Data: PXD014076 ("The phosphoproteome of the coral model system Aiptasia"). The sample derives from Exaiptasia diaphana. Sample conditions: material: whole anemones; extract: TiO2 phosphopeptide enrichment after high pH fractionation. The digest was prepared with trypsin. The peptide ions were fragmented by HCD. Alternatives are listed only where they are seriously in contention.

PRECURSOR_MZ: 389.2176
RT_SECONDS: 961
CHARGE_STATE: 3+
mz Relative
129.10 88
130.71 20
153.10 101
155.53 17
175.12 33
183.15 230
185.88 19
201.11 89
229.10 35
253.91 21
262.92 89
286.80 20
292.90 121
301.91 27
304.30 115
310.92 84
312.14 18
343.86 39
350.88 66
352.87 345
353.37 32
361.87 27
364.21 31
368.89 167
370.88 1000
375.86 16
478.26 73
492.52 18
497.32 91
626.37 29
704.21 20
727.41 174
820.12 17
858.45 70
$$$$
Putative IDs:
1) PIPMTEKPPR (99%)
Modified residues: none | Molecular formula: C52H88N14O14S | Calculated monoisotopic mass: 1164.6325 Da | Bond coverage: 6 of 9 | Source protein: G-protein coupled receptors family 1 profile domain-containing protein (A0A913X7H3) | Protein positions: 402-411 | Taxon: Exaiptasia diaphana | Peptide ends: one end was not made by the enzyme | Residues whose order the peaks leave open: P1-I2, K7-P9
Ions assigned: y1+ at 175.12 | a2+ at 183.15 | y6++ at 364.21 | y8++ at 478.26 | y4+ at 497.32 | y5+ at 626.37 | y6+ at 727.41 | y7+ at 858.45